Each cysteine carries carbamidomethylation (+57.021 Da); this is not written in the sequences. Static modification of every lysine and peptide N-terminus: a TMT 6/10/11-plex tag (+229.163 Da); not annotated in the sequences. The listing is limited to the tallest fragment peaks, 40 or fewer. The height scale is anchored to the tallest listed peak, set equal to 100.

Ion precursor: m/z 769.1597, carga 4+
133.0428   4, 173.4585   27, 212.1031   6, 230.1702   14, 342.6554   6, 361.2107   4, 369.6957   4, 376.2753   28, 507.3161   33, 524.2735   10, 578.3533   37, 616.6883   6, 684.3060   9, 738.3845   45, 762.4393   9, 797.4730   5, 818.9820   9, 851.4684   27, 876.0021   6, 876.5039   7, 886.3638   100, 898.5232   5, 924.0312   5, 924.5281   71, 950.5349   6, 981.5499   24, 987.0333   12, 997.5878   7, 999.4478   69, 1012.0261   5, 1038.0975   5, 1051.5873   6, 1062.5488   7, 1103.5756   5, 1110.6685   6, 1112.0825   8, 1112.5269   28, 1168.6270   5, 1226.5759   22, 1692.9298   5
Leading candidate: MYCSDLLNPNLKDTVICAMK
Estimated confidence: 99%
Next best: none close
Modifications: only the fixed ones
Molecular formula: C125[13C]12H228N29[15N]3O38S4
Calculated monoisotopic mass: 3072.6089 Da
Precursor error: +0.3 ppm
Intensity explained: 90%
Cleavages seen: 17 of 19
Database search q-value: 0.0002
Protein match: Sperm acrosome membrane-associated protein 3 (SPACA3, Q8IXA5)
Residues: 164-183
Organism: Homo sapiens
Assignments:
ion	m/z
y1	376.2753
y2	507.3161
y3	578.3533
y4	738.3845
y4++	369.6957
y5	851.4684
y6	950.5349
y7	1051.5873
y9++	762.4393
y10++	818.9820
y11++	876.0021
y12++	924.5281
y12+++	616.6883
y13++	981.5499
y14++	1038.0975
b1	361.2107
b2	524.2735
b3	684.3060
b5	886.3638
b6	999.4478
b7	1112.5269
b8	1226.5759
b13++	1012.0261
b14++	1062.5488
b15++	1112.0825
b16++	1168.6270
b15-NH3++	1103.5756
int. NP	212.1031
int. PNLKD	797.4730
int. PNLKDT	898.5232
immonium C(cam)	133.0428
whole tag	230.1702
y11++ iso1	876.5039

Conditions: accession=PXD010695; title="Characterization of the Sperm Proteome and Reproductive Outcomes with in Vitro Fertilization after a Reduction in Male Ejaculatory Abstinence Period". The sample comes from Homo sapiens. Recorded for this sample: material: sperm from semen; clinical group: normal. The enzyme used for digestion was trypsin. Data were collected with HCD fragmentation on Orbitrap Fusion.